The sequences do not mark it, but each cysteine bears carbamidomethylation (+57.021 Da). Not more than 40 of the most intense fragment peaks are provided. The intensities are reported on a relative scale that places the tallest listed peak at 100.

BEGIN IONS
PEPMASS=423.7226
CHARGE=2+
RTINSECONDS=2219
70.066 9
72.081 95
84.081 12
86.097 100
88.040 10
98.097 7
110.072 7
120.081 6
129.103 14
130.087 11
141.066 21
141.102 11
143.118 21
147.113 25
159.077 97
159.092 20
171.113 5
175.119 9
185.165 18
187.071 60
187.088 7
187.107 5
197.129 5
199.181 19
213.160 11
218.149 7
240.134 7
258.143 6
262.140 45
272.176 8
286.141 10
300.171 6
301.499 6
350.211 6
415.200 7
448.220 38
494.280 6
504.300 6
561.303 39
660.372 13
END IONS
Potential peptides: {"DAVLWDK": "confident"}
Formula: C39H59N9O12
Calculated monoisotopic mass: 845.4283 Da
Protein's organism: Streptomyces peucetius
What each peak is: 86.097: L/I immonium | 159.077: a2 | 72.081: V immonium | 187.071: b2 | 262.140: y2 | 561.303: y4 | 448.220: y3 | 147.113: y1 | 143.118: int AV-CO | 159.092: W immonium | 185.165: int VL-CO | 129.103: y1-H2O | 660.372: y5 | 84.081: K-NH3 immonium | 130.087: y1-NH3 | 213.160: int VL | 286.141: b3 | 88.040: a1 | 272.176: int LW-CO | 415.200: int LWD | 300.171: int LW | 258.143: a3 | 171.113: int AV

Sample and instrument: The sample material stems from Streptomyces peucetius subsp. caesius. Proteins were proteolysed with trypsin. The mass spectrometer used was Q Exactive HF, with HCD as the fragmentation method.